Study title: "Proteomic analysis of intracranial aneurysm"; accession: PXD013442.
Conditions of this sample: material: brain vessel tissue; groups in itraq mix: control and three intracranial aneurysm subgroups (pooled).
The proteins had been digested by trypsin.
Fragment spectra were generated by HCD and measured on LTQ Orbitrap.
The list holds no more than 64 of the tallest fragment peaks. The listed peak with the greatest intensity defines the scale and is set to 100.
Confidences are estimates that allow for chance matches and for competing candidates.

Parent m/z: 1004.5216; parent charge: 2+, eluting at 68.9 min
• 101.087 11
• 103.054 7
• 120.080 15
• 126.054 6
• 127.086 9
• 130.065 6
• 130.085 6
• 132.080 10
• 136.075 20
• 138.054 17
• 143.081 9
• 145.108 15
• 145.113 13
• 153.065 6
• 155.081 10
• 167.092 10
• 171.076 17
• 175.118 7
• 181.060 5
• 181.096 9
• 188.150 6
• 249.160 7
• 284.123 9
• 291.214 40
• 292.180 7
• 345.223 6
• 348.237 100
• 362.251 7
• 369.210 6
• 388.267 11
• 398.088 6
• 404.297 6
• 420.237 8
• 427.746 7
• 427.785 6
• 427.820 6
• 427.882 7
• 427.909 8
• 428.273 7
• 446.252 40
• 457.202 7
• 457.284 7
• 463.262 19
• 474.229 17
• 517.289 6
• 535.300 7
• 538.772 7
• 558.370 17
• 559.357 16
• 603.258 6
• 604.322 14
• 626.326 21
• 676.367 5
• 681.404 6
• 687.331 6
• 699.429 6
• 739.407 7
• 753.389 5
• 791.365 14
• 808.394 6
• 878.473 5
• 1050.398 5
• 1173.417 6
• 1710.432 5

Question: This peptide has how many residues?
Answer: The peptide has 16 residues.

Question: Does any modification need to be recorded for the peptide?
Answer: Yes, it is modified: an iTRAQ 4-plex tag on the N-terminus and an iTRAQ 4-plex tag on K16.

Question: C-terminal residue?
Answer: It is lysine (K).

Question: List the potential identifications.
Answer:
1. [iTRAQ4plex]-FATASADGQIYIYDGK[iTRAQ4plex] (prob. 0.99)

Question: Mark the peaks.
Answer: [(291.214, "y1+"), (348.237, "y2+"), (463.262, "y3+"), (626.326, "y4+"), (739.407, "y5+"), (292.180, "b1+"), (535.300, "b4+"), (808.394, "b7+"), (446.252, "b3-H2O+"), (517.289, "b4-H2O+"), (604.322, "b5-H2O+"), (120.080, "F immonium"), (136.075, "Y immonium"), (145.108, "intact tag")]

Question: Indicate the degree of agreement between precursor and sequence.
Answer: The deviation from the calculated m/z of 1004.5169 is +4.7 ppm.

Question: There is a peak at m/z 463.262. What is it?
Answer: The signal at m/z 463.262 corresponds to y3+, namely the last 3 residues (DGK), charge 1+.